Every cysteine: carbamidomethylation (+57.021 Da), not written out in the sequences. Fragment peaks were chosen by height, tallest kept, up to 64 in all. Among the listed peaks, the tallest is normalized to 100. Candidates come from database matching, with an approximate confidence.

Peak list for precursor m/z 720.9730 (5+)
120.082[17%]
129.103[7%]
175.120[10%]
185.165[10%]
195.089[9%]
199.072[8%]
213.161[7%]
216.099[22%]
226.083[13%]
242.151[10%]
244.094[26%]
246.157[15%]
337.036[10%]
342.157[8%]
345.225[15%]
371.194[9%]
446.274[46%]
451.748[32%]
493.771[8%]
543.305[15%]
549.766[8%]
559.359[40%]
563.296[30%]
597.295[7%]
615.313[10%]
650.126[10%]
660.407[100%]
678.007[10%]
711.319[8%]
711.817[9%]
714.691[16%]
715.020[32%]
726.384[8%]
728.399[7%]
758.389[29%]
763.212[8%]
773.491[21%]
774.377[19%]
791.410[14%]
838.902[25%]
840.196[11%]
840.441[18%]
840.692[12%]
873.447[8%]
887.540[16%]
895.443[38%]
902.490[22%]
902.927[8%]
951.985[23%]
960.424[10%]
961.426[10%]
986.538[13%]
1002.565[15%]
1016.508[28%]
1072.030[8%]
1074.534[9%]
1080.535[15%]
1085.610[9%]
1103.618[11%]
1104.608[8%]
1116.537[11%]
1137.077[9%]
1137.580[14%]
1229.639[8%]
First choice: NEPPKQSTSFLVLQEILESEEKGDPNKPSGFR - 0.90
Modified residues: none
Chemical formula: C158H250N42O54
Monoisotopic mass: 3599.8108 Da
Precursor error: +5.0 ppm
From protein: PDZ and LIM domain protein 1 (PDLIM1, O00151)
Taxon: Homo sapiens
Residues whose order the peaks leave open: N1-E2, P3-F10, S19-K22, G23-D24, P25-K27, P28-F31
Peak labels: 895.443 -> y16++; 451.748 -> y8++; 563.296 -> y5; 758.389 -> y20+++; 1016.508 -> y18++; 244.094 -> b2; 838.902 -> y15++; 951.985 -> y17++; 902.490 -> y8; 216.099 -> a2; 774.377 -> y14++; 120.082 -> imm(F); 1080.535 -> y19++; 791.410 -> y21+++; 1137.580 -> y20++ iso1; 226.083 -> b2-H2O; 1116.537 -> b10; 242.151 -> LQ internal; 185.165 -> LV-CO internal; 175.120 -> y1; 615.313 -> b11++; 678.007 -> y18+++; 371.194 -> LQE internal; 1137.077 -> y20++; 1074.534 -> y10; 1072.030 -> y19-NH3++; 549.766 -> b10-H2O++; 597.295 -> y16+++; 213.161 -> LV internal

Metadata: Organism: Homo sapiens. These are HCD spectra.